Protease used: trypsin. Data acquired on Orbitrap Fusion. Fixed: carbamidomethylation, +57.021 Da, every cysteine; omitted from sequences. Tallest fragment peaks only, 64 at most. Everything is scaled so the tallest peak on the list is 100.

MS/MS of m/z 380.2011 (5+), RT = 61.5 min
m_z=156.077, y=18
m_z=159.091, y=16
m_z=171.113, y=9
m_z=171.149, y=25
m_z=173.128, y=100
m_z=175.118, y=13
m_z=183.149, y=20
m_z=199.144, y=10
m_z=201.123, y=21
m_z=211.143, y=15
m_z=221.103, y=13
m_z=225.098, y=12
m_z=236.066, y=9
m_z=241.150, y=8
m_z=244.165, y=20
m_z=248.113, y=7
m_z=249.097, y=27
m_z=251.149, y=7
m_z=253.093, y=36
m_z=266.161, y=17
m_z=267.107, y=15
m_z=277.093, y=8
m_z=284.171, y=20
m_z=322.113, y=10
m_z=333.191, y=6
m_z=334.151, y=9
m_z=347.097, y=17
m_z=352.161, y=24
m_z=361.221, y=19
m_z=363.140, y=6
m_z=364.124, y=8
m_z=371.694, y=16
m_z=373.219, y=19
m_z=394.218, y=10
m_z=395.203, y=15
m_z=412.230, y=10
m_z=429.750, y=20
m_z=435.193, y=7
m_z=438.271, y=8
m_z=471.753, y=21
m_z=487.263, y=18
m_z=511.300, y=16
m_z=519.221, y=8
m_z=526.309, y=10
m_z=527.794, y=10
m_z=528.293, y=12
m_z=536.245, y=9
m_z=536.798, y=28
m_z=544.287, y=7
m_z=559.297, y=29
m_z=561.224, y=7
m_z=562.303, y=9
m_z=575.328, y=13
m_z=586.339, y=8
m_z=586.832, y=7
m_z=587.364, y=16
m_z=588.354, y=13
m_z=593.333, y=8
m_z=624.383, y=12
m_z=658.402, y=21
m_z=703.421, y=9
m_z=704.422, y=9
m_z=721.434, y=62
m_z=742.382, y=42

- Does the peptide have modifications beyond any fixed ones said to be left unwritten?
  The answer is no.

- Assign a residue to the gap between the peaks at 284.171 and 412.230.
  They sit 128.059 apart, and that matches glutamine (Q) (residue mass 128.059).

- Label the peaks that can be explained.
  284.171 y2 +HK
412.230 y3 +Q
511.300 y4 +V
624.383 y5 +L
721.434 y6 +P
361.221 y6++
241.150 y6+++
429.750 y7++ +H
487.263 y8++ +D
536.798 y9++ +V
266.161 y2-H2O
394.218 y3-H2O
395.203 y3-NH3
527.794 y9-H2O++
352.161 internal VDH
438.271 internal PLVQ
575.328 internal PLVQH
528.293 y9-H2O++ iso1

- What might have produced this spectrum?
  1. MNEHLTVVDHPLVQHK	0.99

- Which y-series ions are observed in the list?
  y2, y3, y4, y5, y6, y7, y8 and y9.

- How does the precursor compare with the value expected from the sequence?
  Against the calculated m/z of 380.2008, the error is +0.8 ppm.

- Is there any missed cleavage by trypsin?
  Missed sites: 0.